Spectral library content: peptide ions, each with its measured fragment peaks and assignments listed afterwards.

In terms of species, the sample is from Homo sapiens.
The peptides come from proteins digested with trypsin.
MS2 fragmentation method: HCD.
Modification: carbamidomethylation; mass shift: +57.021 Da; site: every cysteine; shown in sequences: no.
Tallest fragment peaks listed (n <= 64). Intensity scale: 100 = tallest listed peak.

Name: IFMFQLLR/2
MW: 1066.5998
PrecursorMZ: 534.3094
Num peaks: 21
120.082 28 immonium F
175.120 8 y1
203.119 3
233.166 51 a2
239.096 2
251.122 10 int FM-28
261.161 29 b2
276.135 3 int FQ
279.117 5 int FM
288.205 4 y2
338.712 2 y5^2+
389.220 1 int FQL
392.202 3 b3
401.288 6 y3
407.177 4 int MFQ
512.324 2 y4-17
529.348 16 y4
676.417 47 y5
790.429 2 y6-17
807.458 100 y6
954.526 37 y7
Probability: 90%
Other possibilities: LFMFQLLR [10%]

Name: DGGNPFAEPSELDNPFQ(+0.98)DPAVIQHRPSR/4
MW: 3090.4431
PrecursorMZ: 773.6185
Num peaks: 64
143.118 5
173.056 8 b2
175.119 13 y1
217.134 20 int PF-28
230.077 11 b3
242.150 5 int IQ
245.128 14 int PF
256.202 15
274.187 7
284.196 12 int AVI
296.124 5
299.098 9
316.165 10 int PFA
344.120 19 b4
424.146 6 b5-17
431.265 5
445.208 20 int PFAE
489.197 6 int PFQ(+0.98)D
542.246 18 int PSELD
543.237 6
550.291 34 y14^3+
571.209 7 b6-17
577.286 6
580.836 100 y10^2+
610.271 37
638.352 18 y11^2+
638.847 19
642.250 12 b7-17
656.286 12 int PSELDN
657.279 6
659.275 8 b7
693.865 7 y12-18^2+
694.364 8 y12-17^2+
702.871 32 y12^2+
757.395 9
763.043 6
768.717 13 y20^3+
771.295 13 b8-17
775.415 8
776.406 28 y13^2+
788.319 23 b8
816.422 8 y14-17^2+
824.474 16
824.932 97 y14^2+
873.444 5 y15-17^2+
881.953 20 y15^2+
890.418 15
921.498 10
939.465 19 y16^2+
971.564 13
986.437 5
988.529 5
996.009 6 y17^2+
1003.502 6
1024.049 8
1034.578 9
1101.458 8 b11
1117.546 7
1144.540 8
1152.570 15 y20^2+
1155.540 6
1160.670 6 y10
1219.536 24
1264.615 15
Probability: 99%

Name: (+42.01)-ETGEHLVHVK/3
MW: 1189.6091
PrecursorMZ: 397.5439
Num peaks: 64
102.055 8 immonium E
110.071 55 immonium H
120.081 4
126.055 52
129.102 25 y1-18
130.086 19 y1-17
136.075 5
144.065 32 a1
147.112 30 y1
159.076 9 int TG
163.086 3
181.096 38
187.070 4 int GE
209.091 66
219.077 5
227.102 10
237.086 13
237.133 13 int VH
244.165 8
245.112 7 a2
246.181 18 y2
255.097 4 b2-18
306.117 3 int GEH-18
324.129 16 int GEH
336.202 4 int VHV
337.173 12
350.218 10 int HLV
361.529 5
366.728 38 y6^2+
376.202 4
379.531 8
383.238 19 y3
385.536 23
386.709 3
387.696 5
388.185 3
391.539 6 p-18^3+
422.245 6 y7-18^2+
431.249 5 y7^2+
437.214 6 int GEHL
441.215 4
442.244 5
449.286 4 int LVHV
450.756 8 y8-18^2+
459.760 100 y8^2+
482.305 21 y4
487.275 3 int HLVH
501.280 7 y9-18^2+
501.775 4 y9-17^2+
510.283 33 y9^2+
536.281 9
552.276 7
578.222 4 b5-18
595.391 24 y5
596.223 5 b5
637.319 5
645.346 3
673.343 12
691.298 4 b6-18
709.314 3 b6
732.451 9 y6
772.416 6
774.384 4
808.382 7 b7
Probability: 99%

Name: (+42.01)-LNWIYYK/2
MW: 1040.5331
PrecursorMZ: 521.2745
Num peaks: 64
110.071 2
110.096 6
120.081 3
128.107 100 a1
129.066 2
129.102 19 y1-18
130.065 8
130.086 18 y1-17
136.076 29 immonium Y
138.092 2
147.113 35 y1
155.118 3
159.092 13 immonium W
170.060 2
175.119 4
179.118 2
183.113 15
196.145 7
197.129 7
198.128 2
207.113 3
211.108 8
213.070 2
224.140 8
225.124 6
242.150 4 a2
249.160 6 int IY-28
252.135 6 b2-18
253.119 5 b2-17
255.149 2
256.108 2
270.145 29 b2
272.176 21 int WI-28
273.135 14 int NW-28
277.155 10 int IY
284.103 4
292.166 7 y2-18
299.139 21 int YY-28
300.171 22 int WI
301.130 22 int NW
310.176 54 y2
327.134 6 int YY
343.140 3
352.165 3
369.192 4
375.182 3
393.192 10
395.229 2
397.187 7
411.202 3
414.214 20 int NWI
421.187 6
438.215 2 b3-18
439.197 5 b3-17
456.224 11 b3
463.234 7 int WIY
473.240 54 y3
506.276 5
524.287 7
577.276 2 int NWIY
586.324 19 y4
772.403 13 y5
869.421 3 y6-17
886.447 8 y6
Probability: 99%

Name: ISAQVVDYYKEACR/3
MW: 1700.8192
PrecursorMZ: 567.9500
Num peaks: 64
101.071 25 immonium Q
102.055 9 immonium E
110.072 100
115.087 9
120.081 45
127.087 7
129.066 8
129.102 78
130.065 8
130.086 23
131.081 13
136.076 49 immonium Y
141.102 7
143.081 11
143.118 16
147.113 25
155.081 8
159.076 11
159.092 31
169.133 9
171.077 12
171.149 7
173.128 25 a2
175.119 32 y1
177.102 8
183.077 9
183.113 21 b2-18
183.149 13
187.144 7
197.128 8
200.103 23
200.139 11
201.123 41 b2
211.144 9
226.154 7
229.118 18
240.098 8
258.109 7
287.134 16 int SAQ
294.181 16
299.171 8 int AQV
324.145 13
386.204 7 int SAQV
397.170 9
400.230 14
406.186 13 y3
416.262 7
497.282 8
504.319 12
535.229 19 y4
543.291 7
552.742 7 y8^2+
554.307 8
602.278 8 y9^2+
663.323 20 y5
707.330 8 y11-17^2+
729.333 22
793.330 14
826.387 22 y6
858.308 7
989.450 23 y7
1104.478 28 y8
1203.545 20 y9
1302.614 7 y10
Probability: 99%